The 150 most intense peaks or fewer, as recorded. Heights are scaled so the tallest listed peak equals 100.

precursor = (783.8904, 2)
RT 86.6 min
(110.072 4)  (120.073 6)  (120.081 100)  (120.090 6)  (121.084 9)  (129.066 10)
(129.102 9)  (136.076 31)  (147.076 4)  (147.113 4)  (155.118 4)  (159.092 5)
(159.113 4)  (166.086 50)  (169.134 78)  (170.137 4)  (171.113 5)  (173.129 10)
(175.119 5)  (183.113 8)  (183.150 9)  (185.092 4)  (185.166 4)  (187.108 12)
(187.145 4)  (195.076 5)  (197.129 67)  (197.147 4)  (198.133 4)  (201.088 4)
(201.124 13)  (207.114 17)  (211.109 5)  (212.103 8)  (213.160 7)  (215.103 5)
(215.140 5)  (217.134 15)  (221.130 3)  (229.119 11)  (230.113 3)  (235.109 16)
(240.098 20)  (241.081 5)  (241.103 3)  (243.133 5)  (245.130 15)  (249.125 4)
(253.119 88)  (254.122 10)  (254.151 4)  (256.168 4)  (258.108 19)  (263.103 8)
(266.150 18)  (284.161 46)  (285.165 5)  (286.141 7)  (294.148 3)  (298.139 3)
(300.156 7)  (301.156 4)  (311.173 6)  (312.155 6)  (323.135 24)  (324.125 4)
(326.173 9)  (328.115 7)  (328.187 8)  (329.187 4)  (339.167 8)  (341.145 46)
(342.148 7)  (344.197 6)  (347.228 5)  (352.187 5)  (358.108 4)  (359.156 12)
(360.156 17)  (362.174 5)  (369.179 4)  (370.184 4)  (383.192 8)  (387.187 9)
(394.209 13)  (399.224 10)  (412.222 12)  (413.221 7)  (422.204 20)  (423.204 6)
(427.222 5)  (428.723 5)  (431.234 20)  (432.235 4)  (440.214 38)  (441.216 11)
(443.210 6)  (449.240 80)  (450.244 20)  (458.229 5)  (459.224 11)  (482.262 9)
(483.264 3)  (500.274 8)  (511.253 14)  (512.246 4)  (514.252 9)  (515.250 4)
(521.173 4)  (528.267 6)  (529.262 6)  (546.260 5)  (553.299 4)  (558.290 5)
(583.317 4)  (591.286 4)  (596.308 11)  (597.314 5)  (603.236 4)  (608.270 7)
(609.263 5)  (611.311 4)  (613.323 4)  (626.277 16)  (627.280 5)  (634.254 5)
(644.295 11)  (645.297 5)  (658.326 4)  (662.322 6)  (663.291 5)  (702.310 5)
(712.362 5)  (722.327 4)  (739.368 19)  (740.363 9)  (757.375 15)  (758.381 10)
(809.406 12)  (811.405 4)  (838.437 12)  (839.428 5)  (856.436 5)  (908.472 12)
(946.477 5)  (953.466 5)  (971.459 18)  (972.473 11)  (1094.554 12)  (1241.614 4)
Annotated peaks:
y1 +F 166.09
y2 +S 253.12
y3 +V 352.19
y4 +P 449.24
y5 +F 596.31
b2 +EQ 258.11
b3 +T 359.16
b4 +V 458.23
b5 +A 529.26
b6 +D 644.30
b7 +L 757.38
b8 +V 856.44
b9 +D 971.46
y2-H2O 235.11
b2-H2O 240.10
b2-NH3 241.08
b3-H2O 341.15
b4-H2O 440.21
b5-H2O 511.25
b6-H2O 626.28
b7-H2O 739.37
b8-H2O 838.44
b9-H2O 953.47
a2 230.11
int VS-CO 159.11
int PV-CO 169.13
int VA 171.11
int TV-CO 173.13
int TV-H2O 183.11
int LV-CO 185.17
int VS 187.11
int PV 197.13
int TV 201.12
int LV 213.16
int VD 215.10
int FP-CO 217.13
int DL 229.12
int FP 245.13
int DF 263.10
int PVS-H2O 266.15
int PVS 284.16
int VAD 286.14
int ADL 300.16
int DLV 328.19
int FPV 344.20
int DFP 360.16
int VDF 362.17
int TVAD 387.19
int VADL 399.22
int VDFP 459.22
F immonium 120.08
F immonium iso1 121.08
int PV-CO iso1 170.14
int PV iso1 198.13
b2-H2O iso1 241.10
y2 iso1 254.12
int PVS iso1 285.17
b3-H2O iso1 342.15
b4-H2O iso1 441.22
y4 iso1 450.24
y5 iso1 597.31
b6-H2O iso1 627.28
b6 iso1 645.30
b7 iso1 758.38
Candidate: EQTVADLVDFPVSF
Confidence in the match: near certain, 99%
Modified residues: none | Backbone bonds with an ion: 12 of 13 | Measured neutral mass: 1565.766 Da | Residues whose order the peaks leave open: E1-Q2

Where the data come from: Digestion protease: trypsin. The technique used to fragment the peptides was HCD.